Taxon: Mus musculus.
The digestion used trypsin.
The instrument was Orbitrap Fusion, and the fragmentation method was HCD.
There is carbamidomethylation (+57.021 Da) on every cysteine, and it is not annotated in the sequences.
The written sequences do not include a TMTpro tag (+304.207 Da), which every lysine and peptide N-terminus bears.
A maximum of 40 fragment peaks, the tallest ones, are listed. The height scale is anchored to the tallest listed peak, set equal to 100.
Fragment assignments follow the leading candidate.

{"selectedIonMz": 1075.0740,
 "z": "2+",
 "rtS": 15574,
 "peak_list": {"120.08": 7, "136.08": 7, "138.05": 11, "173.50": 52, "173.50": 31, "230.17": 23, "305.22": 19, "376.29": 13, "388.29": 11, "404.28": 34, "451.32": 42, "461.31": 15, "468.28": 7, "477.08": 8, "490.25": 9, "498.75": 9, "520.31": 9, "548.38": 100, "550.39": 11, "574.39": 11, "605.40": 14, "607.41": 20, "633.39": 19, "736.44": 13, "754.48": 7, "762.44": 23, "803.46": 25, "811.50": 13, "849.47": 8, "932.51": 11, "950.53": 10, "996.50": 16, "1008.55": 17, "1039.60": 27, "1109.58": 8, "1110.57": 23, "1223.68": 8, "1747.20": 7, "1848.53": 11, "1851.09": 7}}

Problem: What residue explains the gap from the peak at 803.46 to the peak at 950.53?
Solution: Gap: 147.07 | Match: phenylalanine (F) | Residue mass: 147.07

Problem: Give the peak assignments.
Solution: 451.32 (y1 +K); 550.39 (y2 +V); 607.41 (y3 +G); 754.48 (y4 +F); 811.50 (y5 +G); 1039.60 (y7 +PM); 520.31 (y7^2); 404.28 (b1 +V); 461.31 (b2 +G); 574.39 (b3 +I); 803.46 (b5 +ND); 950.53 (b6 +F); 1110.57 (b7 +C); 376.29 (a1); 120.08 (immonium F); 305.22 (whole tag)

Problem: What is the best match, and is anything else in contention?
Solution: VGINDFCPMGFGVK [firm, 99%]

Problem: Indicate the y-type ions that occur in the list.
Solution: y1, y2, y3, y4, y5 and y7.

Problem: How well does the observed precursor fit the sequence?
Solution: The theoretical m/z is 1075.0751, which gives an error of -1.0 ppm.